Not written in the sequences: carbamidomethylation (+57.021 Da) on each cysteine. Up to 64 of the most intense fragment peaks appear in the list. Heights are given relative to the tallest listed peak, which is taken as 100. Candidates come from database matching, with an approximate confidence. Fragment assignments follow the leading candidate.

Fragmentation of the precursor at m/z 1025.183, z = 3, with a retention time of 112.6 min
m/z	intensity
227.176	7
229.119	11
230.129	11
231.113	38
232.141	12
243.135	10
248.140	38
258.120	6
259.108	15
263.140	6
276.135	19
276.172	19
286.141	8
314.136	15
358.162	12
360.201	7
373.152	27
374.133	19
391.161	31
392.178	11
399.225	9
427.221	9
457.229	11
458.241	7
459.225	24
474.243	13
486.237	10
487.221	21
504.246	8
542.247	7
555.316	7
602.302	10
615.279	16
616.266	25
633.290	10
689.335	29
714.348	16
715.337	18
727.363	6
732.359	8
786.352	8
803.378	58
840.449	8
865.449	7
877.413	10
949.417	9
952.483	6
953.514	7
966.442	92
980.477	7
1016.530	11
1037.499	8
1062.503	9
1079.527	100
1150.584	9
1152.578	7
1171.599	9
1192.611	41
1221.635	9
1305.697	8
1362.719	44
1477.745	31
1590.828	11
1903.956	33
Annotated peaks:
ion	m/z
y(2) +GR	232.141
y(3) +Q	360.201
y(4) +N	474.243
y(5) +Q	602.302
y(6) +S	689.335
y(7) +N	803.378
y(8) +Y	966.442
y(9) +L	1079.527
y(10) +I	1192.611
y(11) +L	1305.697
y(12) +G	1362.719
y(13) +N(deam)	1477.745
y(14) +L	1590.828
y(17) +PTD	1903.956
y(17)^2	952.483
y(18)^2 +K	1016.530
y(20)^2 +YF	1171.599
b(2) +QF	276.135
b(3) +D	391.161
b(4) +I	504.246
b(5) +E	633.290
b(6) +V	732.359
y(7)-NH3	786.352
y(8)-NH3	949.417
y(9)-NH3	1062.503
b(2)-NH3	259.108
b(3)-H2O	373.152
b(3)-NH3	374.133
b(4)-H2O	486.237
b(4)-NH3	487.221
b(5)-H2O	615.279
b(5)-NH3	616.266
b(6)-H2O	714.348
b(6)-NH3	715.337
b(7)-H2O	877.413
b(9)-H2O	1152.578
a(2)	248.140
internal-LI	227.176
internal-DI	229.119
internal-IE	243.135
internal-VY	263.140
internal-FK	276.172
internal-LN(deam)G	286.141
internal-PTD	314.136
internal-DIE	358.162
internal-LN(deam)GL	399.225
internal-PTDL	427.221
internal-DIEV	457.229
internal-PTDLN(deam)	542.247
Top hit: QFDIEVYFKPTDLN(deam)GLILYNSQNQGR (confidence 0.99)
Molecular formula: C139H209N35O44
Explained intensity: 86%
Backbone bonds with an ion: 20 of 25
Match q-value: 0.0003
Neutral mass: 3072.527 Da
Stretches of unproven order: Q1-F2, Y7-F8, P10-D12, G25-R26

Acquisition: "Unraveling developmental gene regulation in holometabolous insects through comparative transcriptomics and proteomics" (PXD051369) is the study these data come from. Sample species: Bombyx mori. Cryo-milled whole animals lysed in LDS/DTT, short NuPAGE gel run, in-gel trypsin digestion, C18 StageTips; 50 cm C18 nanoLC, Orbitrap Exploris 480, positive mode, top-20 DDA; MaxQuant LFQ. Conditions of this sample: material: whole animal; time: pupa, day 3 post-pupation; stage: pupa. The protein sample was treated with trypsin for digestion. The fragmentation method was HCD, and the measurements were made on Orbitrap Exploris 480.